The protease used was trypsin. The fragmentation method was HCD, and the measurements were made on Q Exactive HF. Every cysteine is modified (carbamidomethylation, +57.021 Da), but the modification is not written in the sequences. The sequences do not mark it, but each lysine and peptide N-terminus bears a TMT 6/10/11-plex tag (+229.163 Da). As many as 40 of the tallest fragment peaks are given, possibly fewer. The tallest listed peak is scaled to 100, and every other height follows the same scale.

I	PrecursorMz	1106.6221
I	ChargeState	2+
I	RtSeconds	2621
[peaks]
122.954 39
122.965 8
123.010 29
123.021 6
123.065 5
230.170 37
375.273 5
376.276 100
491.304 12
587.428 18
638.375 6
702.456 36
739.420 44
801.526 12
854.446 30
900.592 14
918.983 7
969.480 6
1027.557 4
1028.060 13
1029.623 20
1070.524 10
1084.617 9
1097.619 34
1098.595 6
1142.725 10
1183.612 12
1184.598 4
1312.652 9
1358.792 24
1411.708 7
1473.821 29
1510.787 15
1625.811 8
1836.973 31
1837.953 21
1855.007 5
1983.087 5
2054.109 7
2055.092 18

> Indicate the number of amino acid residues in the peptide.
The peptide is 13 residues long.

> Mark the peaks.
230.170 -> cleaved tag | 376.276 -> y1 | 491.304 -> y2 | 587.428 -> b1 | 638.375 -> y3 | 702.456 -> b2 | 739.420 -> y4 | 801.526 -> b3 | 854.446 -> y5 | 900.592 -> b4 | 918.983 -> b12(2+) | 969.480 -> y6 | 1070.524 -> y7 | 1097.619 -> precursor-H2O(2+) | 1142.725 -> b6 | 1183.612 -> y8 | 1312.652 -> y9 | 1358.792 -> b8 | 1411.708 -> y10 | 1473.821 -> b9 | 1510.787 -> y11 | 1625.811 -> y12 | 1836.973 -> b12

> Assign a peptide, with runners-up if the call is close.
1. KDVVELTDDTFDK (high)

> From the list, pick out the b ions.
b1, b2, b3, b4, b6, b8, b9 and b12.